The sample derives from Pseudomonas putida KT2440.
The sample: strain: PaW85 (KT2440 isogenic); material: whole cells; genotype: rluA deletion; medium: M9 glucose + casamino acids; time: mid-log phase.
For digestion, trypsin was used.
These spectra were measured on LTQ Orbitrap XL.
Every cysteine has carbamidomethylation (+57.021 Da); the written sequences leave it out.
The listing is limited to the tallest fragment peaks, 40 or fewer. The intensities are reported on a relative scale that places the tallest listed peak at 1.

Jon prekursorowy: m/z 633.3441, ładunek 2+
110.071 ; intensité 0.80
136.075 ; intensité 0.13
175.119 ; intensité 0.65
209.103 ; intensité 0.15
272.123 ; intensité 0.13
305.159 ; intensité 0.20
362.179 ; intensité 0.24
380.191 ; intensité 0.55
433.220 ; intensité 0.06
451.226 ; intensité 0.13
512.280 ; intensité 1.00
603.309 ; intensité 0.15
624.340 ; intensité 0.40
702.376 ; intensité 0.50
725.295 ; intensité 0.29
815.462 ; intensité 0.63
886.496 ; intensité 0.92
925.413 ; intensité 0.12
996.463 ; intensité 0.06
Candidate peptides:
1) ELHALVELGER [near certain, 99%]
PTMs: none
Formula: C55H92N16O18
Share of listed intensity explained: 87%
Cleavages seen: 6 of 10
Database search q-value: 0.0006
From protein: Dual-action ribosomal maturation protein DarP (darP, Q88PA9)
Precursor neutral mass: 1264.674 Da
Order not shown by the fragments: E1-L2, E7-E10
Ions assigned: 175.119 y1, 603.309 y5, 702.376 y6, 815.462 y7, 886.496 y8, 512.280 y9^2+, 380.191 b3, 451.226 b4, 362.179 b3-H2O, 433.220 b4-H2O, 624.340 prec-H2O^2+, 209.103 int. HA, 110.071 immonium H